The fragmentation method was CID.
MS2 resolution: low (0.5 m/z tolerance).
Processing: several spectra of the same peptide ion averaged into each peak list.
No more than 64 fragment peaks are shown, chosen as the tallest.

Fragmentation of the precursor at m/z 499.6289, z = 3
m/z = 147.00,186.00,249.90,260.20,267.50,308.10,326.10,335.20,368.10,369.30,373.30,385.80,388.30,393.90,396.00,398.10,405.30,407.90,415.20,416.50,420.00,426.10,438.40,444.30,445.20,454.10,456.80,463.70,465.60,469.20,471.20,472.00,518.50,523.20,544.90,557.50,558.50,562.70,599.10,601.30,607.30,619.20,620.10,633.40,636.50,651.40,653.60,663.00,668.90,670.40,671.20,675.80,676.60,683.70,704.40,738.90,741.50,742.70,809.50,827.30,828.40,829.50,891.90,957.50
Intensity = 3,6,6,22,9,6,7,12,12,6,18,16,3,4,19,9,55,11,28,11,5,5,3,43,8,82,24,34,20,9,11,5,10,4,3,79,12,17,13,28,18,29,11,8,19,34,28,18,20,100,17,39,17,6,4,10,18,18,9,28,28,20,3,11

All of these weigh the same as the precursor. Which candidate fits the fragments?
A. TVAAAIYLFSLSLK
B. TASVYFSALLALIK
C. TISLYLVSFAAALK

TASVYFSALLALIK, listed as B. The counts of b and y ions that match are 2 for A, 13 for B and 4 for C.

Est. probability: 99%
Fragment assignments:
* 147.00 = y1
* 260.20 = y2 or b3
* 373.30 = y3
* 405.30 = b8-H2O 2+
* 415.20 = y8 2+
* 444.30 = y4
* 445.20 = y4 isotope
* 471.20 = b9 2+
* 518.50 = b10-H2O 2+
* 557.50 = y5
* 558.50 = y5 isotope
* 562.70 = b11 2+
* 619.20 = b12 2+ or y11 2+
* 651.40 = b6-H2O
* 663.00 = y12 2+
* 670.40 = y6
* 675.80 = b13 2+
* 741.50 = y7
* 827.30 = b8
* 828.40 = y8